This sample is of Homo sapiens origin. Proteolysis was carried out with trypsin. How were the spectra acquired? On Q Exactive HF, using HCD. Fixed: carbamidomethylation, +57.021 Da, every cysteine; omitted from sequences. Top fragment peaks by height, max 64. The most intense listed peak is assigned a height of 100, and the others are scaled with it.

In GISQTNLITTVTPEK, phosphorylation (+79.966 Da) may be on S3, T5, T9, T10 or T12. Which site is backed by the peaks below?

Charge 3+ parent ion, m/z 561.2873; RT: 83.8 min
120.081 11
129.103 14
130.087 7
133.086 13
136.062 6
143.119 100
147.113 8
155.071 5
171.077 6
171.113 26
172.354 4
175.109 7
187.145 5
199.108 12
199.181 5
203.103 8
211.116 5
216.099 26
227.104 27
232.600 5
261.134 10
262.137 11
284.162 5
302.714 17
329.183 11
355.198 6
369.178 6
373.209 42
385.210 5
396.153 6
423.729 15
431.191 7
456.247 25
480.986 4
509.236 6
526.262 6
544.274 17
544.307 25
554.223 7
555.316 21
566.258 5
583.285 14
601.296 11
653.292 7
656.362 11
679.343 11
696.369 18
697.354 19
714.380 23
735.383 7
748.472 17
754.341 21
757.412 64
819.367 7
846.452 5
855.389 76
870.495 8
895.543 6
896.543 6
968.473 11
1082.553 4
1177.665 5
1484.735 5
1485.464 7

Looking at y4 at 554.223 and y5 at 653.292, the match is with T12, not with T10. The observation of y4 at 554.223, y5 at 653.292 and y6 at 754.341 is consistent with T12 and inconsistent with T9. Modification at T12 explains b7 at 714.380, y6 at 754.341 and y7 at 855.389; modification at T5 does not. Site: T12. Peptide: GISQTNLITTVT[+79.9663]PEK.

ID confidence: 99%
Fragment matches: a2 = 143.119; y7 = 855.389; y7-98 = 757.412; y3 = 373.209; int(PE) = 227.104; int(SQ) = 216.099; b2 = 171.113; y4-98 = 456.247; b7 = 714.380; y5-98 = 555.316; y6 = 754.341; b7-17 = 697.354; b7-18 = 696.369; b6-18 = 583.285; y1-18 = 129.103; int(PE-28) = 199.108; y6-98 = 656.362; y8 = 968.473; b6 = 601.296; int(ISQ) = 329.183; y8-98 = 870.495; int(TT) = 203.103; y1 = 147.113; y4 = 554.223; y1-17 = 130.087; y5 = 653.292; int(TT-28) = 175.109; int(SQTN) = 431.191; b4-17 = 369.178; y3-18 = 355.198